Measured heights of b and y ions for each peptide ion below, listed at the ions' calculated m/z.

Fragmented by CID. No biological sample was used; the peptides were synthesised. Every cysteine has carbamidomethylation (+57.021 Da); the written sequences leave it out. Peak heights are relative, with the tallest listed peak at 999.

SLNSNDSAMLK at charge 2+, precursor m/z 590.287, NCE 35
201.123;190 [b2],
260.197;140 [y2],
315.166;60 [b3],
391.237;150 [y3],
402.198;60 [b4],
433.208;30 [y8++],
462.274;90 [y4],
490.229;949 [y9++],
516.241;50 [b5],
546.771;80 [y10++],
549.307;100 [y5],
631.268;50 [b6],
664.333;170 [y6],
718.300;20 [b7],
778.376;230 [y7],
789.337;30 [b8],
865.408;400 [y8],
920.378;90 [b9],
979.451;999 [y9],
1033.462;120 [b10]

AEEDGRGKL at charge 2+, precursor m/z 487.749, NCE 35
201.087;565 [b2],
260.197;22 [y2],
323.188;87 [y6++],
329.643;54 [b6++],
330.130;130 [b3],
358.154;54 [b7++],
387.709;999 [y7++],
422.201;195 [b8++],
445.157;348 [b4],
452.230;217 [y8++],
473.319;239 [y4],
502.178;22 [b5],
530.341;717 [y5],
645.368;771 [y6],
658.279;43 [b6],
715.301;22 [b7],
774.410;532 [y7],
843.396;33 [b8]

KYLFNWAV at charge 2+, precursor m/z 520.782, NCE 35
189.123;80 [y2],
276.663;20 [b4++],
292.166;30 [b2],
375.203;100 [y3],
405.250;140 [b3],
426.724;210 [b6++],
462.242;999 [b7++],
489.246;170 [y4],
552.318;170 [b4],
636.314;100 [y5],
666.361;110 [b5],
749.398;30 [y6],
852.440;270 [b6],
912.461;10 [y7],
923.477;559 [b7]

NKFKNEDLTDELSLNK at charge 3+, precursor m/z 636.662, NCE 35
243.145;30 [b2],
261.156;130 [y2],
316.679;10 [b5++],
374.240;130 [y3],
381.201;60 [b6++],
390.214;140 [b3],
409.716;40 [y7++],
438.714;330 [b7++],
460.240;180 [y8++],
461.272;879 [y4],
495.256;999 [b8++],
516.782;60 [y9++],
518.309;40 [b4],
545.780;899 [b9++],
574.356;509 [y5],
603.293;639 [b10++],
667.815;350 [b11++],
695.838;20 [y12++],
703.398;450 [y6],
724.357;509 [b12++],
759.886;120 [y13++],
761.394;100 [b6],
767.873;210 [b13++],
818.425;859 [y7],
824.415;140 [b14++],
833.420;20 [y14++],
876.421;210 [b7],
881.436;460 [b15++],
897.468;50 [y15++],
919.473;739 [y8],
989.505;220 [b8],
1032.557;90 [y9],
1090.553;40 [b9],
1147.584;20 [y10],
1205.580;10 [b10]

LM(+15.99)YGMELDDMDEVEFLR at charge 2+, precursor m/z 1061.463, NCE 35
424.190;67 [b3],
435.271;200 [y3],
481.212;44 [b4],
519.750;44 [y8++],
564.314;333 [y4],
612.252;89 [b5],
634.777;67 [y10++],
663.382;333 [y5],
691.319;44 [y11++],
741.295;133 [b6],
755.840;22 [y12++],
792.425;244 [y6],
821.360;44 [y13++],
849.871;67 [y14++],
854.379;155 [b7],
907.452;355 [y7],
931.403;821 [y15++],
969.406;289 [b8],
1004.920;999 [y16++],
1038.492;444 [y8],
1084.433;67 [b9],
1153.519;621 [y9],
1215.473;89 [b10],
1268.546;866 [y10],
1330.500;133 [b11],
1381.630;910 [y11],
1459.543;155 [b12],
1510.673;533 [y12],
1558.611;200 [b13],
1641.714;111 [y13],
1687.654;200 [b14],
1698.735;311 [y14],
1834.722;67 [b15],
1861.798;311 [y15],
1947.806;133 [b16]

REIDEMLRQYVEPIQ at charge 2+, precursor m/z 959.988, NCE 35
286.151;10 [b2],
357.213;50 [y3],
399.235;30 [b3],
486.256;10 [y4],
514.262;609 [b4],
516.777;20 [y8++],
522.269;30 [b8++],
586.298;30 [b9++],
643.305;90 [b5],
667.830;70 [b10++],
703.361;30 [y11++],
717.364;60 [b11++],
774.345;70 [b6],
781.885;999 [b12++],
830.412;80 [b13++],
876.446;10 [y7],
887.429;380 [b7],
1032.547;50 [y8],
1043.530;40 [b8],
1145.631;30 [y9],
1276.672;110 [y10],
1405.714;549 [y11],
1520.741;30 [y12],
1562.763;20 [b12],
1633.825;20 [y13],
1762.868;20 [y14]

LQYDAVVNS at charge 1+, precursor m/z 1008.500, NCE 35
319.161;10 [y3],
405.213;20 [b3],
489.267;10 [y5],
520.240;90 [b4],
591.277;90 [b5],
604.294;20 [y6],
690.346;859 [b6],
767.357;120 [y7],
789.414;999 [b7],
903.457;400 [b8]